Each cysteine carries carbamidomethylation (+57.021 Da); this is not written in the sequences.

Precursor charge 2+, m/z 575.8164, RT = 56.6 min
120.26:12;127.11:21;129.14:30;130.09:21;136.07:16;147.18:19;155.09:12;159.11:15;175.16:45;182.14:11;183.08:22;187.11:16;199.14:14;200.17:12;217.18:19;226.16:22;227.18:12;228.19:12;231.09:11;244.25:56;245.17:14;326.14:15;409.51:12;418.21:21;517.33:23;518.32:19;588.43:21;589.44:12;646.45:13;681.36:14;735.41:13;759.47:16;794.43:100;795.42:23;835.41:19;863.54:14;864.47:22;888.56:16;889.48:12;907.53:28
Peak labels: {"147.18": "y1 +K", "244.25": "y2 +P", "794.43": "b6", "907.53": "b7 +L", "226.16": "y2-H2O", "129.14": "a1", "228.19": "a2", "120.26": "imm. F", "795.42": "b6 iso1"}
Sequence: RVEFFDLPK - 90%
Calculated monoisotopic mass: 1149.6182 Da | Mass error: +0.0 ppm | Intensity explained: 37% | Neutral mass: 1149.618 Da

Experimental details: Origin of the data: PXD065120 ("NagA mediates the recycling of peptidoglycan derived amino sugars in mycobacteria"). organism=Mycolicibacterium smegmatis. Experimental condition: material: whole cells; medium: Middlebrook 7H9; time: mid-exponential phase (OD600 0.8); genotype: wild type. Proteolytic enzyme: trypsin. The measurements were made on Orbitrap Fusion. Fragment tolerance: 0.5 m/z.